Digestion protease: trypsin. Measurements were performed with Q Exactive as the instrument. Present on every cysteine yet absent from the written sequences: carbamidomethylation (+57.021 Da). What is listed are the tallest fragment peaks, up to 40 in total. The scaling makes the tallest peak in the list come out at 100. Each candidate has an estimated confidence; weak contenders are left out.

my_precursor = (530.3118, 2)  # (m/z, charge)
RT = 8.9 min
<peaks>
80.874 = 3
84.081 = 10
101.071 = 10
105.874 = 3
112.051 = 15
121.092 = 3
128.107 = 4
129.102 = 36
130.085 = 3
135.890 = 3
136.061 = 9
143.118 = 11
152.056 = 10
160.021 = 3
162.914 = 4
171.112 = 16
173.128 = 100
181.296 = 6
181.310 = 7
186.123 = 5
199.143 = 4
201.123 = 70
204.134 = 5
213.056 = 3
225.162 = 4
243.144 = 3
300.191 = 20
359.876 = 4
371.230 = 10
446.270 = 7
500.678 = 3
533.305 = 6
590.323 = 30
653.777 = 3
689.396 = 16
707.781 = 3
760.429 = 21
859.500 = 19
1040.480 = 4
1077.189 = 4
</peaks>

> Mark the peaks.
y2 (204.13), y5 (446.27), y6 (533.31), y7 (590.32), y8 (689.40), y9 (760.43), y10 (859.50), b2 (201.12), b3 (300.19), b4 (371.23), y1-H2O (129.10), y1-NH3 (130.09), y2-H2O (186.12), a2 (173.13), int(VA-CO) (143.12), int(VA) (171.11), int(VV) (199.14), int(GGK) (243.14), K-NH3 immonium (84.08)

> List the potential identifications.
1) TVVAVGSGGKGK 99%